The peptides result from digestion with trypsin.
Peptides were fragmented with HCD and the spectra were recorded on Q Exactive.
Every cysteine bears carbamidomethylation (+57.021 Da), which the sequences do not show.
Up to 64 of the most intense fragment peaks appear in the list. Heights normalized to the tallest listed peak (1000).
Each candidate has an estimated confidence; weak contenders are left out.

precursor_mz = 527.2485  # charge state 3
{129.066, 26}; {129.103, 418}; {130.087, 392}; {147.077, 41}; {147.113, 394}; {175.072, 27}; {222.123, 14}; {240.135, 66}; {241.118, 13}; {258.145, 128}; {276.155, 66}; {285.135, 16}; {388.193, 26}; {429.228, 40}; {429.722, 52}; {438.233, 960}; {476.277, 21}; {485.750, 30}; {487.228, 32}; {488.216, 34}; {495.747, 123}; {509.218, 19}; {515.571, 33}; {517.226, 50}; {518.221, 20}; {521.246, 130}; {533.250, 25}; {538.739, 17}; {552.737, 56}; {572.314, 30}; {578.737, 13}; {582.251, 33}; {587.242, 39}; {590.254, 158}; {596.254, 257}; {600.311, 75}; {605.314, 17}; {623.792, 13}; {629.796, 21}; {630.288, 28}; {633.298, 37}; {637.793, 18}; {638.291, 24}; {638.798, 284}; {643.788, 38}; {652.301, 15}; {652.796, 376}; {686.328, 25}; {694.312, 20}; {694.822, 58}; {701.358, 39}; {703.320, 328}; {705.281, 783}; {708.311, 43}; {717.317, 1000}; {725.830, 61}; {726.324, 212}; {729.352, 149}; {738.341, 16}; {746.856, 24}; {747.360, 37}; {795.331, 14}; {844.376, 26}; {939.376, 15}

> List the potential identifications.
SSGRSDDNRESLEK - 99%

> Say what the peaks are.
* 717.317 = b13++
* 438.233 = y7++
* 705.281 = b7
* 129.103 = y1-H2O
* 147.113 = y1
* 130.087 = y1-NH3
* 652.796 = b12++
* 596.254 = b11++
* 590.254 = b6
* 521.246 = precursor-H2O+++
* 258.145 = y2-H2O
* 495.747 = y8++
* 276.155 = y2
* 694.822 = y12-NH3++
* 552.737 = b10++
* 429.722 = y7-NH3++
* 708.311 = b13-H2O++
* 147.077 = a2
* 429.228 = y7-H2O++
* 643.788 = b12-H2O++
* 747.360 = y13++ M+1
* 488.216 = b9++
* 487.228 = NRES internal
* 175.072 = b2
* 388.193 = b4
* 746.856 = y13++
* 605.314 = y5
* 738.341 = y13-NH3++

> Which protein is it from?
UMP-CMP kinase (Cmpk1, Q9DBP5), residues 137 to 150.

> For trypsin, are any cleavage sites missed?
2 in total, after R4 and R9.

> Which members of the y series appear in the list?
y1, y2, y5, y7, y8 and y13.

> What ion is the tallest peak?
Peak at m/z 717.317, assigned b13++: the first 13 residues (SSGRSDDNRESLE), charge 2+.